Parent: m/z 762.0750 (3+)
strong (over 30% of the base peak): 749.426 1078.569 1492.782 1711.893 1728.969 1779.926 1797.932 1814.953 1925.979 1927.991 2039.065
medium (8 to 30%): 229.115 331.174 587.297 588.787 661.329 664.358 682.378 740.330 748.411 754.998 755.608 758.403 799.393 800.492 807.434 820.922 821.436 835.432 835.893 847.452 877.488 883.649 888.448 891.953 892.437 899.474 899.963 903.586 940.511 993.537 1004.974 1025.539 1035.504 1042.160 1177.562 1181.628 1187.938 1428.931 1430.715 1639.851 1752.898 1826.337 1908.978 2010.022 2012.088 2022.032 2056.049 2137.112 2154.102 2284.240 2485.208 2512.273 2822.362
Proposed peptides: {"HVILGTQQFKPNEFASQINL": "70%", "other": "30%"}
Precursor neutral mass: 2283.203 Da
What each peak is:
y9	1035.504
b7	749.426
b8	877.488
b12(2+)	682.378
b13	1492.782
b14	1639.851
b16	1797.932
b16(2+)	899.474
b17	1925.979
b18	2039.065
y2-NH3	229.115
b16-H2O	1779.926
b17-NH3	1908.978
b18-NH3	2022.032

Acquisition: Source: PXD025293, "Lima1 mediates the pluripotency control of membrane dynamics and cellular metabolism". Organism of origin: Mus musculus. Digestion was done with trypsin. Instrument of acquisition: timsTOF Pro. Fragment m/z values are singly charged equivalents where a charge could be assigned, and as recorded otherwise.